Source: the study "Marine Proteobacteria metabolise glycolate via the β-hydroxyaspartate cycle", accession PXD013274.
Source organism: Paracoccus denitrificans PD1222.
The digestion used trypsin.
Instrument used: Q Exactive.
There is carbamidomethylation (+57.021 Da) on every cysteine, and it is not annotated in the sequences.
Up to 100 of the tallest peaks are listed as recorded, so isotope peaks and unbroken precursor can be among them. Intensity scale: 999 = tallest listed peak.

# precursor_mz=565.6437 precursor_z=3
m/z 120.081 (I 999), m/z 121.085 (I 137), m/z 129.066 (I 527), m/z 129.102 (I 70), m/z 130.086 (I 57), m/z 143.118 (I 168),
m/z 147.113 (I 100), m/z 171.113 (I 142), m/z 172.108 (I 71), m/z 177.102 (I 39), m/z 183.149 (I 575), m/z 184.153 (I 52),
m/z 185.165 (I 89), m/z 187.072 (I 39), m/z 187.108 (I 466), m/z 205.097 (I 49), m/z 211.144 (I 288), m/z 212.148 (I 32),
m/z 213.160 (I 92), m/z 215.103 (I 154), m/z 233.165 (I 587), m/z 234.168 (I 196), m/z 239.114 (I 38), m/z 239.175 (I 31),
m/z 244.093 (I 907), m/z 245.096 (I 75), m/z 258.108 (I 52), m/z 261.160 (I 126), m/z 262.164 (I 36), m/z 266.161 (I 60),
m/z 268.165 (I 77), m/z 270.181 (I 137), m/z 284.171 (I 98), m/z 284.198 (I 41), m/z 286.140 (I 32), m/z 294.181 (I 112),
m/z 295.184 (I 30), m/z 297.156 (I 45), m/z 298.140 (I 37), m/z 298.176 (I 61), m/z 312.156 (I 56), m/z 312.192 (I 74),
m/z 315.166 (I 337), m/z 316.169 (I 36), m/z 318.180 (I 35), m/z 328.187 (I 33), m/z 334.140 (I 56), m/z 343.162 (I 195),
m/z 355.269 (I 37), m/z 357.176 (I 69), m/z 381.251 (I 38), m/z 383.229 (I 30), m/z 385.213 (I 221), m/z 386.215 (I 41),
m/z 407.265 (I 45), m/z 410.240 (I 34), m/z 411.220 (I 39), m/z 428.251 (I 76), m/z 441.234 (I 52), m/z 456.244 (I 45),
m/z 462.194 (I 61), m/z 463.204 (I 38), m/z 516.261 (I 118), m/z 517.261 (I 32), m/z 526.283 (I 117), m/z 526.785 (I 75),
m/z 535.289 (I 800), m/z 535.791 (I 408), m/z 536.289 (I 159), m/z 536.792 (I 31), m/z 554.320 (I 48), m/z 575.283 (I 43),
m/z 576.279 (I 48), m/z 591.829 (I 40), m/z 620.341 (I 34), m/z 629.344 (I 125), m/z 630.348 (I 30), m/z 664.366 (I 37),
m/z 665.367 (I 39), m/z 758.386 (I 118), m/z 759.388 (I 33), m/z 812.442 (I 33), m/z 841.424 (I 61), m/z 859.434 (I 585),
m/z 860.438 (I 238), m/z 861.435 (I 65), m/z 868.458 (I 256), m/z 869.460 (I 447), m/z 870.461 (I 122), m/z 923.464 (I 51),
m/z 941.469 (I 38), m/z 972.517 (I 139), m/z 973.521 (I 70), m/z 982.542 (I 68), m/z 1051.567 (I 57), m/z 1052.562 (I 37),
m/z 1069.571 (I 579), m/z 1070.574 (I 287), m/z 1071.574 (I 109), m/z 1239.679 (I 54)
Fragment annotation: 147.113 -> y1 +K, 284.171 -> y2 +H, 516.261 -> y4 +MT, 629.344 -> y5 +L, 758.386 -> y6 +E, 859.434 -> y7 +T, 972.517 -> y8 +I, 1069.571 -> y9 +P, 535.289 -> y9++, 591.829 -> y10++ +L, 1239.679 -> y11 +G, 620.341 -> y11++, 129.066 -> b2 +GA, 244.093 -> b3 +D, 343.162 -> b4 +V, 456.244 -> b5 +L, 129.102 -> y1-H2O, 130.086 -> y1-NH3, 266.161 -> y2-H2O, 841.424 -> y7-H2O, 1051.567 -> y9-H2O, 526.283 -> y9-H2O++, 315.166 -> a4, 428.251 -> a5, 143.118 -> internal LG-CO, 171.113 -> internal LG, 183.149 -> internal LP-CO, 185.165 -> internal VL-CO, 187.072 -> internal AD, 187.108 -> internal DV-CO, 211.144 -> internal LP, 213.160 -> internal VL, 215.103 -> internal DV, 239.114 -> internal TH, 268.165 -> internal GLP, 270.181 -> internal VLG, 284.198 -> internal LGL, 286.140 -> internal ADV, 294.181 -> internal PIT-H2O, 312.192 -> internal PIT, 328.187 -> internal DVL, 381.251 -> internal LGLP, 441.234 -> internal PITE, 554.320 -> internal PITEL, 184.153 -> internal LP-CO isotope, 212.148 -> internal LP isotope, 245.096 -> b3 isotope, 295.184 -> internal PIT-H2O isotope, 316.169 -> a4 isotope, 517.261 -> y4 isotope, 526.785 -> y9-H2O++ isotope, 535.791 -> y9++ isotope, 536.289 -> y9++ 2nd isotope, 536.792 -> y9++ 3rd isotope, 630.348 -> y5 isotope, 759.388 -> y6 isotope, 860.438 -> y7 isotope, 861.435 -> y7 2nd isotope, 973.521 -> y8 isotope, 1052.562 -> y9-H2O isotope, 1070.574 -> y9 isotope, 1071.574 -> y9 2nd isotope
Top hit: GADVLGLPITELMTHK
Match probability: 0.99
Alternatives: none in contention
PTMs: none | Formula: C75H127N19O23S | Calculated mass: 1693.9073 Da | Mass error: +1.2 ppm | Matched intensity: 69% | Bonds covered: 13 of 15 | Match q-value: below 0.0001 | From protein: Putative signal-transduction protein with CBS domains (Pden_4477, A1BAJ7) | Protein's organism: Paracoccus denitrificans | Order not fixed by the main ion series: G1-A2, M13-T14